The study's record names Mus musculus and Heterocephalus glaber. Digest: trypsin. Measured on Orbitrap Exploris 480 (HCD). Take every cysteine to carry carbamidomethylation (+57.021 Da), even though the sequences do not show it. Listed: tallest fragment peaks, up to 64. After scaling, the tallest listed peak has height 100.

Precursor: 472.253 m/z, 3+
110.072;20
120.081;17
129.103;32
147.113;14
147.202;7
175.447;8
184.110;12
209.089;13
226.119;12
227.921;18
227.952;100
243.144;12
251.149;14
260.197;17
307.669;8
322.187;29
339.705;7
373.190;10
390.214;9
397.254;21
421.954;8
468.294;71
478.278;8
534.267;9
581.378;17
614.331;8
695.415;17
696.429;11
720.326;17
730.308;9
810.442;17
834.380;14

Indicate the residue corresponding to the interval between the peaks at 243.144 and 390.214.
The observed gap, 147.070, agrees with the residue mass of phenylalanine (F), 147.068.

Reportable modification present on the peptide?
No, there is none to report.

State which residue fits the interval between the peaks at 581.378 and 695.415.
The residue matching the gap of 114.037 is asparagine (N), residue mass 114.043.

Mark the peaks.
147.113 [y1 +K] | 260.197 [y2 +L] | 397.254 [y3 +H] | 468.294 [y4 +A] | 581.378 [y5 +I] | 695.415 [y6 +N] | 810.442 [y7 +D] | 243.144 [b2 +NK] | 390.214 [b3 +F] | 534.267 [b5 +GS] | 720.326 [b7 +AD] | 834.380 [b8 +N] | 129.103 [y1-18] | 339.705 [y6-17^2] | 226.119 [b2-17] | 373.190 [b3-17] | 251.149 [int(HL)] | 322.187 [int(IAH)] | 110.072 [imm(H)] | 120.081 [imm(F)]

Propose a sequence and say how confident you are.
NKFGSADNIAHLK
Probability correct: 0.99

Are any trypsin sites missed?
Yes, 1; the enzyme did not cut after K2.

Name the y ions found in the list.
y1, y2, y3, y4, y5, y6 and y7.

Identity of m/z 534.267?
It is b5 at m/z 534.267: the first 5 residues (NKFGS), charge 1+.